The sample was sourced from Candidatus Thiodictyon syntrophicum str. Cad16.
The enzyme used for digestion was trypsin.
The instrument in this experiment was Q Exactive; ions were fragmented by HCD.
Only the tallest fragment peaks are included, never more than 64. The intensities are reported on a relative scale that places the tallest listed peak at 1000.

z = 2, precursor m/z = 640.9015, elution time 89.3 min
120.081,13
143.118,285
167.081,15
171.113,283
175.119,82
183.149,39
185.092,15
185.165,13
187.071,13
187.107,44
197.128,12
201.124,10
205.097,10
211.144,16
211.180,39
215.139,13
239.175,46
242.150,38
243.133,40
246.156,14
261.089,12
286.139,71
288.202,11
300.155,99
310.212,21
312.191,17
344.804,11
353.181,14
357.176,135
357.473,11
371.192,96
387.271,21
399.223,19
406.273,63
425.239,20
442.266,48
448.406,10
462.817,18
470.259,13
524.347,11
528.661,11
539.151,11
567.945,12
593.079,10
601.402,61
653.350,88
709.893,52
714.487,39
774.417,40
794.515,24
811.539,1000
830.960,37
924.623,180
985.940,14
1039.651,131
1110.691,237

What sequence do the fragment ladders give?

From precursor m/z 640.9015 and charge 2+, the neutral mass comes to 1279.788 Da.

The y ladder begins at 19.018 (water plus a proton) and is read from the C-terminus:
y1 175.119: +156.101 = R
y2 288.202: +113.083 = L/I
y3 387.271: +99.069 = V
y5 601.402: +214.131 = tentatively L/I + T, order unknown
y6 714.487: +113.085 = L/I
y7 811.539: +97.052 = P
y8 924.623: +113.084 = L/I
y9 1039.651: +115.028 = D
y10 1110.691: +71.040 = A
How far from the last y ion to MH+? 170.10 = tentatively A + V, or G + L/I, order unknown

The b series is read from the N-terminus and starts from a proton (1.007):
b2 171.113: +170.106 = tentatively A + V, or G + L/I, order unknown
b3 242.150: +71.037 = A
b4 357.176: +115.026 = D
b5 470.259: +113.083 = L/I

So far the sequence reads (170.106 Da)ADLPL(214.131 Da)VLR, with masses in place of the unread parts. Any L could be I.

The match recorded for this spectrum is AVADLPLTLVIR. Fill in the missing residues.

The gap of 170.106 is AV, calculated 170.106.
The gap of 214.131 is TL, calculated 214.132.
Whole peptide: calculated 1279.786 Da, measured 1279.788.

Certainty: 0.99
Interpreted peaks: {"a(2)": 143.118, "b(2)": 171.113, "y(1)": 175.119, "int. LP-CO": 183.149, "int. AD": 187.071, "int. LT-H2O": 197.128, "int. LP": 211.144, "int. LT": 215.139, "b(3)": 242.150, "int. VAD": 286.139, "y(2)": 288.202, "int. ADL": 300.155, "int. PLT": 312.191, "b(4)": 357.176, "y(3)": 387.271, "int. VADL": 399.223, "y(7)^2+": 406.273, "a(5)": 442.266, "y(8)^2+": 462.817, "b(5)": 470.259, "int. PLTLV": 524.347, "y(5)": 601.402, "y(6)": 714.487, "y(7)-NH3": 794.515, "y(7)": 811.539, "y(8)": 924.623, "y(9)": 1039.651, "y(10)": 1110.691}